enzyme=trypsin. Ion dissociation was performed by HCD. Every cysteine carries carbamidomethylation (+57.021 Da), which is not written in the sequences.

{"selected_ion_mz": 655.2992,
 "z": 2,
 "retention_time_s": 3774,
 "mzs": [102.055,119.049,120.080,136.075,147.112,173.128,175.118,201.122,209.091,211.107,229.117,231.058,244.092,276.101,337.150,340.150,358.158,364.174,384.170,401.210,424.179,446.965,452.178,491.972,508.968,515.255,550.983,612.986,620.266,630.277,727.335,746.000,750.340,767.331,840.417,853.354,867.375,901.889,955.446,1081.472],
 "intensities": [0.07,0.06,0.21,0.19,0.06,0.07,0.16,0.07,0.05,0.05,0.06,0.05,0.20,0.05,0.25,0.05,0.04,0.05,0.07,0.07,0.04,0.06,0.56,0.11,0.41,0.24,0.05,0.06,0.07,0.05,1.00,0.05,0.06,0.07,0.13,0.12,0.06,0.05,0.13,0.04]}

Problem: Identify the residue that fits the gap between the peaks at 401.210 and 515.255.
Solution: Measured gap 114.045 versus residue mass 114.043: a match to asparagine (N).

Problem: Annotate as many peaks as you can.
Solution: 727.335 is y6, 452.178 is b4-H2O, 337.150 is b3-H2O, 515.255 is y4, 244.092 is int(QD), 175.118 is y1, 955.446 is y8, 840.417 is y7, 401.210 is y3, 201.122 is int(DL-CO), 102.055 is a1, 229.117 is int(DL), 364.174 is y6^2+, 209.091 is b2-H2O, 630.277 is y5, 424.179 is int(PDNP)

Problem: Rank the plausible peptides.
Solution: EPQDLPDNPER - very likely

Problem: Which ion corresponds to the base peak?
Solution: Ion y6 is the peak at m/z 727.335: the last 6 residues (PDNPER), charge 1+.

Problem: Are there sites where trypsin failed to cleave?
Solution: There are none.

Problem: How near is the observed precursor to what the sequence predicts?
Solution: Error -8.2 ppm vs. calculated m/z 655.3046.